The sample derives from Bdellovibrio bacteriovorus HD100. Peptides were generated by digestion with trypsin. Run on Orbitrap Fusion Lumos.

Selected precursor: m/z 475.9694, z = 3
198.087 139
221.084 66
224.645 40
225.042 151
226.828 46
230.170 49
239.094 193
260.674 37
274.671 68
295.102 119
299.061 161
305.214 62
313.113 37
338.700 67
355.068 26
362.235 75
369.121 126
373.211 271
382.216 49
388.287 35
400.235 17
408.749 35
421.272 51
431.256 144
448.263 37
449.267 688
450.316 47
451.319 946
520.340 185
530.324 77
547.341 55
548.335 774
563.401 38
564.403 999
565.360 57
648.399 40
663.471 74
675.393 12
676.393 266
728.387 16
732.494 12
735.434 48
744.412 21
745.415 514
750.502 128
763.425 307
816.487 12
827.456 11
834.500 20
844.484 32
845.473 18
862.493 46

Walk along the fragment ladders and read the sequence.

At charge 3+, a precursor m/z of 475.9694 gives a neutral mass of 1424.886 Da.

The y series is read from the C-terminus and starts from water plus a proton (19.018):
y1 451.319: +432.301 = K(+304.21)
y2 564.403: +113.084 = L/I
y3 663.471: +99.068 = V
y4 750.502: +87.031 = S
Mass difference, last y ion to MH+: 675.39 = a gap of unknown composition

From the N-terminus, the b series, with one proton (1.007) as its origin:
b1 362.235: +361.228 = G with the terminal +304.21
b2 449.267: +87.032 = S
b3 548.335: +99.068 = V
b4 676.393: +128.058 = Q
b5 763.425: +87.032 = S
b6 862.493: +99.068 = V
What remains between the final b ion and the whole peptide (MH+, less water)? 545.39 = a gap that could be K(+304.21) + L/I

The match is [+304.2071]-GSVQSVIK[+304.2071] (calculated mass 1424.885 Da). The steps do not tell L from I, so the letters chosen there are not shown by the ladders.

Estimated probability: 0.99
Peaks accounted for:
  564.403 y2
  451.319 y1
  548.335 b3
  449.267 b2
  745.415 b5-H2O
  763.425 b5
  676.393 b4
  520.340 a3
  431.256 b2-H2O
  750.502 y4
  530.324 b3-H2O
  362.235 b1
  663.471 y3
  305.214 cleaved tag
  421.272 a2
  735.434 a5
  862.493 b6
  648.399 a4
  844.484 b6-H2O
  834.500 a6
  845.473 b6-NH3
  732.494 y4-H2O